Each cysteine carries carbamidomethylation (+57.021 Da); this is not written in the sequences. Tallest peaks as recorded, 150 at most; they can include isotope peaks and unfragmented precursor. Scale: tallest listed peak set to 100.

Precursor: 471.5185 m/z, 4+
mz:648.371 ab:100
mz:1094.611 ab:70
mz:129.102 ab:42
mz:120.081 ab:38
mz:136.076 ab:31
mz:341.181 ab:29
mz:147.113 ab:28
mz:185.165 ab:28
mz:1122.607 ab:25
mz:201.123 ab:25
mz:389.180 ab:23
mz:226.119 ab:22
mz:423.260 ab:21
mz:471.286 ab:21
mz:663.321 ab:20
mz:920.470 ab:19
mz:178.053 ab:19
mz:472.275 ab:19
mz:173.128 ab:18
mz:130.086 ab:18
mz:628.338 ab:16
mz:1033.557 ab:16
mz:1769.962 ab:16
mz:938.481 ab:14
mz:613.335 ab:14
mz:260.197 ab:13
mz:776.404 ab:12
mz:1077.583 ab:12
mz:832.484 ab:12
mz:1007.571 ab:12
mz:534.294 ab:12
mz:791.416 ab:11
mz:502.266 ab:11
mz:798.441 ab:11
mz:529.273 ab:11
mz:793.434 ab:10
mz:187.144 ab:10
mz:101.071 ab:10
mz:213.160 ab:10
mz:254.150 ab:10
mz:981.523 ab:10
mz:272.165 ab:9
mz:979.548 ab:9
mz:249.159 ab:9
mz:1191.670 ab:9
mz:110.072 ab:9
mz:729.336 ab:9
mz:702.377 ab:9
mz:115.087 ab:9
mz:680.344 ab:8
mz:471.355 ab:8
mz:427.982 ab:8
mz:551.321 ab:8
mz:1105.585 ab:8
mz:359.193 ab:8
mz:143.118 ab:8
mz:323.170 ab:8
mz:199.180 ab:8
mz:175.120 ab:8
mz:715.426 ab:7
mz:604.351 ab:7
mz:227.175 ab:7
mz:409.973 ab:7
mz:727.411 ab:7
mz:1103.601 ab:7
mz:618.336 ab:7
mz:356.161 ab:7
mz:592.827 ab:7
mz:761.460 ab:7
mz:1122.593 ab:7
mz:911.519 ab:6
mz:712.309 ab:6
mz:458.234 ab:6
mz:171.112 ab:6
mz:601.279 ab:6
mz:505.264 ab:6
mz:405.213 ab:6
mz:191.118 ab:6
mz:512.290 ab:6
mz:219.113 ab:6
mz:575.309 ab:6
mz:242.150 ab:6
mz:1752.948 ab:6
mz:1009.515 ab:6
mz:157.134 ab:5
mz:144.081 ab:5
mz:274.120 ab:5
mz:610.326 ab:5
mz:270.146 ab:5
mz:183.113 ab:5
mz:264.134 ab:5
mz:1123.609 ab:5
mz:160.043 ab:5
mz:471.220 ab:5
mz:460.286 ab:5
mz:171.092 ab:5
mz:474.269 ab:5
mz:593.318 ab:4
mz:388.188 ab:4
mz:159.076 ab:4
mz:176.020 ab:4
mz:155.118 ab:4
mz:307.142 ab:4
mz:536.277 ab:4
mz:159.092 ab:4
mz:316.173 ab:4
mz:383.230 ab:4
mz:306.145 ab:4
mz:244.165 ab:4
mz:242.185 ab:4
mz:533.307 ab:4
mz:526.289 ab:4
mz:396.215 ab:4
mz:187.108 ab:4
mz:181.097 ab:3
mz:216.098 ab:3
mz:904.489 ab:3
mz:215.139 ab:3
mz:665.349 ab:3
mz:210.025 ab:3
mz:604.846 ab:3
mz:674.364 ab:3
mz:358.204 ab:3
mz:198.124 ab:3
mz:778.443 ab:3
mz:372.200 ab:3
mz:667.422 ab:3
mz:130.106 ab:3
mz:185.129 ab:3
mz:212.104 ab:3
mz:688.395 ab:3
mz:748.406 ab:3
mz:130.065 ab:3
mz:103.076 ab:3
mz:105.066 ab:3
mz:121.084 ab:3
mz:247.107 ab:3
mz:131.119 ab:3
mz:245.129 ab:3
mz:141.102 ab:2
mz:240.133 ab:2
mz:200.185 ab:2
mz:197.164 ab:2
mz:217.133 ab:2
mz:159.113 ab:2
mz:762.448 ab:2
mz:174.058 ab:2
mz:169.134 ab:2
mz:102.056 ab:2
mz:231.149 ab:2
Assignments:
- y1 +K, 147.113
- y2 +L, 260.197
- y3 +Y, 423.260
- y4 +Q, 551.321
- y5 +P, 648.371
- y6 +L, 761.460
- y7 +A, 832.484
- y8 +F, 979.548
- y14, 1769.962
- b2 +IS, 201.123
- b6, 776.404
- b7 +K, 904.489
- b8++ +F, 526.289
- b9 +A, 1122.607
- y1-H2O, 129.102
- y1-NH3, 130.086
- y2-H2O, 242.185
- y4-H2O, 533.307
- y4-NH3, 534.294
- y5-NH3++, 316.173
- y14-NH3, 1752.948
- b2-H2O, 183.113
- b8-H2O, 1033.557
- b9-NH3, 1105.585
- a2, 173.128
- a6, 748.406
- a9, 1094.611
- internal SQR, 372.200
- internal PQY, 389.180
- internal QYL, 405.213
- internal LPQY, 502.266
- imm(Q), 101.071
- imm(F), 120.081
- imm(Y), 136.076
- imm(F) isotope, 121.084
- y1-H2O isotope, 130.106
- b9 isotope, 1123.609
Candidate: ISQRYQKFALPQYLK
Confidence: confident
Formula: C89H139N23O22; Theoretical neutral mass: 1882.0465 Da; Mass error: -0.9 ppm; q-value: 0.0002; From protein: Alpha-S2-casein (CSN1S2, P02663); Position in protein: 182-196; Observed mass: 1882.045 Da; Stretches of unproven order: Q3-Q6

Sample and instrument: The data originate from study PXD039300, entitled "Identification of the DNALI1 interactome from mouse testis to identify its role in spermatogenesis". The sample comes from Mus musculus. The sample: material: testis; genotype: Dnali1 knockout; treatment: anti-DNALI1 immunoprecipitation; extract: anti-DNALI1 immunoprecipitate; method: Orbitrap Fusion HCD DDA. Enzymatic digestion was performed using trypsin. These are deconvoluted peaks, so an ion of higher charge, the precursor included, can appear at its 1+ m/z.